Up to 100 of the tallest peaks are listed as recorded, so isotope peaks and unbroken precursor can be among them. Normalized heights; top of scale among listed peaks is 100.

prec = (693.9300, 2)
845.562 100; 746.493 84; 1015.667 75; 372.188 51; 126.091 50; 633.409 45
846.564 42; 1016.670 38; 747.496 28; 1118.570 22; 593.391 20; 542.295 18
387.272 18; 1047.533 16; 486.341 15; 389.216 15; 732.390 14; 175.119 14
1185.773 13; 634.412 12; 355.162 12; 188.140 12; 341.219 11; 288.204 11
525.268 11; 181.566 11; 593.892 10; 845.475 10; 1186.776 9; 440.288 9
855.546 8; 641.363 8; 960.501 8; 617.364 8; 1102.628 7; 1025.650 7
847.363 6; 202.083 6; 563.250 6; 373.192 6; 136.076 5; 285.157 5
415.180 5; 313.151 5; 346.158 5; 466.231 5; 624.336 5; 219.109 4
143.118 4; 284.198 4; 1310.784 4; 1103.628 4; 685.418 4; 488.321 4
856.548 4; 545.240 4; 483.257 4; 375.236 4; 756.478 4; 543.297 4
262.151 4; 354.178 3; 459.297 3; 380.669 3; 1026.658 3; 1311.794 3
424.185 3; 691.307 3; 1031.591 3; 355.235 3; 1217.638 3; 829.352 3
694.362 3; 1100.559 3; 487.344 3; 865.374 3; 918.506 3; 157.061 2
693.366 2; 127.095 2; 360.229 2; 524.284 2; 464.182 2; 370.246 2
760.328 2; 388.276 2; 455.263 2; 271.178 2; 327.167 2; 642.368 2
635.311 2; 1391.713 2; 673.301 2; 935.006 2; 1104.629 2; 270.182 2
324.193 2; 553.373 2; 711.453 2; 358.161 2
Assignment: SNK(+42.01)K(+42.01)VIFVVLR - fairly high, 90%
Mods: acetylation on K3 and acetylation on K4
Formula: C65H111N17O16
Theoretical neutral mass: 1385.8395 Da
Bond coverage: 9 of 10
From protein: Asparagine--tRNA ligase, cytoplasmic (DED81, P38707)
Location: 143-153
Residues whose order the peaks leave open: S1-N2
Peak labels:
* 126.09 = imm. K(ac)-NH3
* 127.10 = imm. K(ac)-NH3+i
* 143.12 = imm. K(ac)
* 175.12 = y1
* 202.08 = b2
* 270.18 = K(+42.01)V internal
* 271.18 = y2-NH3
* 285.16 = NK(+42.01) internal
* 288.20 = y2
* 341.22 = K(+42.01)K(+42.01) internal
* 354.18 = b3-H2O
* 355.16 = b3-NH3
* 360.23 = VIF internal
* 370.25 = y3-NH3
* 372.19 = b3
* 373.19 = b3+i
* 387.27 = y3
* 388.28 = y3+i
* 440.29 = K(+42.01)K(+42.01)V internal
* 455.26 = NK(+42.01)K(+42.01) internal
* 459.30 = VIFV internal
* 486.34 = y4
* 487.34 = y4+i
* 524.28 = b4-H2O
* 525.27 = b4-NH3
* 542.30 = b4
* 543.30 = b4+i
* 553.37 = K(+42.01)K(+42.01)VI internal
* 593.39 = y9^2
* 593.89 = y9^2+i
* 624.34 = b5-NH3
* 633.41 = y5
* 634.41 = y5+i
* 641.36 = b5
* 642.37 = b5+i
* 685.42 = precursor-NH3^2
* 746.49 = y6
* 747.50 = y6+i
* 845.56 = y7
* 846.56 = y7+i
* 1015.67 = y8
* 1016.67 = y8+i
* 1185.77 = y9
* 1186.78 = y9+i

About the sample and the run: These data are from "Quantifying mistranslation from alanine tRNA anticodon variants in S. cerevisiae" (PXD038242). The biological material was derived from Saccharomyces cerevisiae. Experimental condition: material: cells; medium: medium lacking leucine and uracil. The proteins underwent trypsin digestion. Run on Orbitrap Eclipse, fragmented with HCD.